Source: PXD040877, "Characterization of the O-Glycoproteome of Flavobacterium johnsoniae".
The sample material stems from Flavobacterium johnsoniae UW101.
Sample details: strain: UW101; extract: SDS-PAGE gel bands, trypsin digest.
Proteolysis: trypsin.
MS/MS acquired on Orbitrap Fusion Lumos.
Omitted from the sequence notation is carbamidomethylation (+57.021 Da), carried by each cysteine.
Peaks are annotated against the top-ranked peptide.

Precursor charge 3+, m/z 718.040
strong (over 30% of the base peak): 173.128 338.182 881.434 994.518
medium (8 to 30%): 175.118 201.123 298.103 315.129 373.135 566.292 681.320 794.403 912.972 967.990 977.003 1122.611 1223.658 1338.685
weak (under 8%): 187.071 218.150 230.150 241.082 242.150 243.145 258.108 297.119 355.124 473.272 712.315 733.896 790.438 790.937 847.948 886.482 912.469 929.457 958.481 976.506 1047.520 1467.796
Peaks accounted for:
175.118	y1 +R
338.182	y2 +Y
566.292	y4 +LD
681.320	y5 +D
794.403	y6 +L
881.434	y7 +S
994.518	y8 +L
1122.611	y9 +K
1223.658	y10 +T
1338.685	y11 +D
733.896	y12 2+ +K
790.438	y13 2+ +I
847.948	y14 2+ +D
912.469	y15 2+ +E
976.506	y16 2+ +Q
201.123	b2 +SL
929.457	b8
967.990	y16-NH3 2+
173.128	a2
230.150	internal-TK
242.150	internal-LQ
258.108	internal-QE
355.124	internal-QED-H2O
373.135	internal-QED
473.272	internal-KDTK
790.937	y13 2+ iso1
912.972	y15 2+ iso1
977.003	y16 2+ iso1
Top hit: SLQEDIKDTKLSLDLDYR
Estimated confidence: secure, 99%
Mods: none | Formula: C93H154N24O34 | Protein: Outer membrane efflux protein (Fjoh_1266, A5FKH5) | Residues: 343-360 | Measured neutral mass: 2151.098 Da